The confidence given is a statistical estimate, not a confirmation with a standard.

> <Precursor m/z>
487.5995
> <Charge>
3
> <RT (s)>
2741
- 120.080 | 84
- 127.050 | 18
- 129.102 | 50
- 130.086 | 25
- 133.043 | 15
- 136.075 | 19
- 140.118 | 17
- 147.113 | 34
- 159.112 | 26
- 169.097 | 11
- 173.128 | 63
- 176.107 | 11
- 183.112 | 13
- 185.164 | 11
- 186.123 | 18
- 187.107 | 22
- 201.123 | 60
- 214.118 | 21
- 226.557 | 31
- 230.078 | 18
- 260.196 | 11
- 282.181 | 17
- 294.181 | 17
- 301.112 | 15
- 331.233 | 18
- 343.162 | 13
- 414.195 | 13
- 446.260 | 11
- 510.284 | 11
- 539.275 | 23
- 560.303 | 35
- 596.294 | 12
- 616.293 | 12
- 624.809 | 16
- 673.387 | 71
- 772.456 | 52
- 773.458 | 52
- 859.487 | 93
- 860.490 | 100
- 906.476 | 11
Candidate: VNVELNNIRDFK, 90%
PTMs: none; Molecular formula: C64H105N19O20; Precursor error: -1.1 ppm; Matched intensity: 23%
Matched peaks:
immonium F	120.080
y(1)-H2O	129.102
y(1)-NH3	130.086
y(1)	147.113
a(2)	186.123
b(2)	214.118
y(2)	294.181
y(8)++	510.284
y(7)	906.476
Probable co-eluting peptide: ISVLNDALK, 2+, precursor 486.79. Ions: b(2) 201.123, y(2) 260.196, y(3) 331.233, y(4) 446.260, y(5) 560.303, y(6) 673.387, y(7) 772.456, y(8) 859.487

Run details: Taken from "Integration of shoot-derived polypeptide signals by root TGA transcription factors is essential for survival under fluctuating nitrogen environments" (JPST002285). Source organism: Arabidopsis thaliana. Enzyme: trypsin. The mass spectrometer used was Orbitrap Exploris 480, with HCD as the fragmentation method.